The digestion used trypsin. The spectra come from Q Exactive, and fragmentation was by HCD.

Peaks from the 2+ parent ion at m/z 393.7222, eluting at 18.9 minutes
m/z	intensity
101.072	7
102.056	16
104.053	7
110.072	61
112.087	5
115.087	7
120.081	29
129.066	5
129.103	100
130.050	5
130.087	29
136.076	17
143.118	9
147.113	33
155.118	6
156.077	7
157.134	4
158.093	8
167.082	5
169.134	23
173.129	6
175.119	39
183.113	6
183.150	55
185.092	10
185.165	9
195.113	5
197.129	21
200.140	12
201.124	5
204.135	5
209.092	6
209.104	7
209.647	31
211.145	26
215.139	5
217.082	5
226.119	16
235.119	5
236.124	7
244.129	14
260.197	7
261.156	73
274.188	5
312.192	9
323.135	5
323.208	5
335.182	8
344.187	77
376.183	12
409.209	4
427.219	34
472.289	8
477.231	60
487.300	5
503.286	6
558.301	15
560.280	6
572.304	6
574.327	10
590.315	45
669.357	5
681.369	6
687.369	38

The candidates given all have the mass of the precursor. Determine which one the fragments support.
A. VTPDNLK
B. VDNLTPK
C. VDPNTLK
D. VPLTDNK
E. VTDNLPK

VPLTDNK, choice D.

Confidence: 99%
Explained peaks: 147.113 (y1 +K); 261.156 (y2 +N); 376.183 (y3 +D); 477.231 (y4 +T); 590.315 (y5 +L); 687.369 (y6 +P); 344.187 (y6 2+); 197.129 (b2 +VP); 129.103 (y1-H2O); 130.087 (y1-NH3); 244.129 (y2-NH3); 572.304 (y5-H2O); 669.357 (y6-H2O); 335.182 (y6-H2O 2+); 169.134 (a2); 312.192 (int PLT); 427.219 (int PLTD)